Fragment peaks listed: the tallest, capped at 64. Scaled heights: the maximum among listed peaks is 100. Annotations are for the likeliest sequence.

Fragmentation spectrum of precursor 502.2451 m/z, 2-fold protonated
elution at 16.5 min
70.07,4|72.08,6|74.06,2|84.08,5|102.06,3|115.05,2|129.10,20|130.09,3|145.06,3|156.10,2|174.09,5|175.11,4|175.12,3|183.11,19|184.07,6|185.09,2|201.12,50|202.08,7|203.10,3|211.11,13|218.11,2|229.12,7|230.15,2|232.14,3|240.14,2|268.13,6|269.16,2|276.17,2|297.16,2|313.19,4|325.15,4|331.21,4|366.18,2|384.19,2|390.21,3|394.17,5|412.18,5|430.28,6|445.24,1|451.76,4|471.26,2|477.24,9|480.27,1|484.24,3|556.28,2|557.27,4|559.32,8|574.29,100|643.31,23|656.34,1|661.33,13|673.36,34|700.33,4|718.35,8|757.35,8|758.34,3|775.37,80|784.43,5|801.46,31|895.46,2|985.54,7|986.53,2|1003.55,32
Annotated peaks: 175.12 is y1; 276.17 is y2; 390.21 is y3; 477.24 is y4; 574.29 is y5; 661.33 is y6; 718.35 is y7; 775.37 is y8; 229.12 is b2; 556.28 is y5-H2O; 557.27 is y5-NH3; 643.31 is y6-H2O; 757.35 is y8-H2O; 758.34 is y8-NH3; 211.11 is b2-H2O; 268.13 is b3-H2O; 325.15 is b4-H2O; 412.18 is b5-H2O; 102.06 is a1; 201.12 is a2; 115.05 is internal-GG; 145.06 is internal-GS; 174.09 is internal-SN-CO; 184.07 is internal-SN-H2O; 185.09 is internal-SP; 202.08 is internal-SN; 70.07 is P immonium; 72.08 is V immonium; 74.06 is T immonium
ID: EVGGSPSNTR - very strong
PTMs: none
Theoretical neutral mass: 1002.4730 Da
Matched intensity: 63%
Backbone bonds with an ion: 8 of 9
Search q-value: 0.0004
Looks chimeric with: TTKNEVVGR [z=2] - 203.10 is b2; 232.14 is y2; 331.21 is y3; 430.28 is y4; 445.24 is b4; 559.32 is y5; 673.36 is y6; 801.46 is y7

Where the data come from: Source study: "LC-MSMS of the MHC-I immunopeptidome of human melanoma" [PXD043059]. The sample comes from Homo sapiens. Digestion: none; peptides measured without protease treatment. Source instrument: orbitrap.